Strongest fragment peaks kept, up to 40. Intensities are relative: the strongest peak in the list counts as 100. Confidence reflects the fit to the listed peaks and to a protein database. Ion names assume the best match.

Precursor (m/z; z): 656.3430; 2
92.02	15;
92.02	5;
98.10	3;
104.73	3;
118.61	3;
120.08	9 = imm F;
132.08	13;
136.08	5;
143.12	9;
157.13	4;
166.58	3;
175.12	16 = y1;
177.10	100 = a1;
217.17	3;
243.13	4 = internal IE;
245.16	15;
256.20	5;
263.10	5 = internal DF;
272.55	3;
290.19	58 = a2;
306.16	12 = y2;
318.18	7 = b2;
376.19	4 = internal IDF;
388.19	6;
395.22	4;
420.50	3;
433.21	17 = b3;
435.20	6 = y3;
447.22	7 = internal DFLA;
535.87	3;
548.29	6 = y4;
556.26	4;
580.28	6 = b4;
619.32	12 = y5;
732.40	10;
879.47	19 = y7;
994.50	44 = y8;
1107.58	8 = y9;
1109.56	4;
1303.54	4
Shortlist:
1) (+57.02)-FIDFLAIEMR (prob. 0.85)
2) another sequence or form (prob. 0.15)
Explained intensity: 73% | Backbone bonds with an ion: 9 of 9 | Observed mass: 1310.671 Da

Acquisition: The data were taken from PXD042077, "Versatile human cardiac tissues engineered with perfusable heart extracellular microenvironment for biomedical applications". This sample is of Sus scrofa domesticus origin. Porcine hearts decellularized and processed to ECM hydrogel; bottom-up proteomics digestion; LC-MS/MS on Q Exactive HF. Conditions of this sample: material: decellularized heart extracellular matrix hydrogel. Enzymatic digestion was performed using trypsin. Spectra were acquired by HCD fragmentation; the instrument was Q Exactive HF.